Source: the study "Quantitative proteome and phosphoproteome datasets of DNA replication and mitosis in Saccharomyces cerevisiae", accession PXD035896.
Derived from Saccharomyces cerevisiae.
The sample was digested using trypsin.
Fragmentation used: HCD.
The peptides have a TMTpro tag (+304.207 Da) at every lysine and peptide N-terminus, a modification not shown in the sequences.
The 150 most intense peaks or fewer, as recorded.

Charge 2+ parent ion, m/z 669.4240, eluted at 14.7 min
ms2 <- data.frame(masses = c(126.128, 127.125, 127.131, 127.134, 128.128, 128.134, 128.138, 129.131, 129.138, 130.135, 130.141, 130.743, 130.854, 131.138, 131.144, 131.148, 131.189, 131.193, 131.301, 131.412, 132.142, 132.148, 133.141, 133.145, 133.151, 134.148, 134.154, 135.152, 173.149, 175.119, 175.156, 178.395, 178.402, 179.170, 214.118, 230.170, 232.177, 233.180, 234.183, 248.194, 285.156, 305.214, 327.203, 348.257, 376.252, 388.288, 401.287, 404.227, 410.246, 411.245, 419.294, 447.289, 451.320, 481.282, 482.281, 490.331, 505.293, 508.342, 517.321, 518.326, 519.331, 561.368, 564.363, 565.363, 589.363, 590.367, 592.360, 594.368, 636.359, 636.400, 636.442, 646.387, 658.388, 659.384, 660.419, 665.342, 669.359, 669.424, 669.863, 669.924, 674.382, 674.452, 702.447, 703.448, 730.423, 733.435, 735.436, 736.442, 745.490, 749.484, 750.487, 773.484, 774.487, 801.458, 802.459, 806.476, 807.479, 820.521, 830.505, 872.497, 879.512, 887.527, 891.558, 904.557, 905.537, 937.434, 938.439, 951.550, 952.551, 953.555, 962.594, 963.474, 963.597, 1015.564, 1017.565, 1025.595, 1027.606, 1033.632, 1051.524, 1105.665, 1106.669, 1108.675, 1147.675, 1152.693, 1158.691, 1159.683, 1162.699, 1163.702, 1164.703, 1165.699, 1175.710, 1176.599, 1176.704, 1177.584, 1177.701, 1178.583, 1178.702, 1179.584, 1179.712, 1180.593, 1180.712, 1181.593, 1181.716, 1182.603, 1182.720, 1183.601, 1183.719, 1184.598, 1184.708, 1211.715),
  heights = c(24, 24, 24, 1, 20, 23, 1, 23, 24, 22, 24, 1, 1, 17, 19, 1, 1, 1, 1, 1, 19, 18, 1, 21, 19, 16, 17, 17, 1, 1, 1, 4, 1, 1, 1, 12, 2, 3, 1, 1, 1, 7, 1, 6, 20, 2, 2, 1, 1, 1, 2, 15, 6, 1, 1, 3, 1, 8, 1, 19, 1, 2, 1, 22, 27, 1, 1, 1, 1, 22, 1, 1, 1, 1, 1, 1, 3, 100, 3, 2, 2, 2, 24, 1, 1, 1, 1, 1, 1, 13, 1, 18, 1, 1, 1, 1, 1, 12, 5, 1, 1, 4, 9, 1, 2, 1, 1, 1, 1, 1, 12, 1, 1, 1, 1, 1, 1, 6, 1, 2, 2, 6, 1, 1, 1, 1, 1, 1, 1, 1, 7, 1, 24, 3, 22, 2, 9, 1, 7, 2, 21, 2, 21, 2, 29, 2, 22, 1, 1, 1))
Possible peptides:
  AAAALAGGK (confidence 99%)
PTMs: only the fixed ones
Molecular formula: C47[13C]14H106N12[15N]4O16
Calculated mass: 1336.8324 Da
Mass error: +0.8 ppm
Bond coverage: 8 of 8
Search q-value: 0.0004
Neutral mass: 1336.833 Da
Residues the ladder does not order: none
Matched peaks:
126.128: tag reporter
127.125: tag reporter
127.131: tag reporter
127.134: tag reporter
128.128: tag reporter
128.134: tag reporter
128.138: tag reporter
129.131: tag reporter
129.138: tag reporter
130.135: tag reporter
130.141: tag reporter
131.138: tag reporter
131.144: tag reporter
131.148: tag reporter
132.142: tag reporter
132.148: tag reporter
133.141: tag reporter
133.145: tag reporter
133.151: tag reporter
134.148: tag reporter
134.154: tag reporter
135.152: tag reporter
214.118: internal AAA
305.214: tag ion
327.203: internal AAAL
348.257: a1
376.252: b1
419.294: a2
447.289: b2
451.320: y1
490.331: a3
508.342: y2
518.326: b3
519.331: b3 13C
561.368: a4
565.363: y3
589.363: b4
590.367: b4 13C
636.400: y4
660.419: precursor-H2O²⁺
669.424: precursor²⁺
669.924: precursor²⁺ 13C
674.452: a5
702.447: b5
703.448: b5 13C
745.490: a6
749.484: y5
750.487: y5 13C
773.484: b6
774.487: b6 13C
820.521: y6
830.505: b7
887.527: b8
891.558: y7
962.594: y8
963.597: y8 13C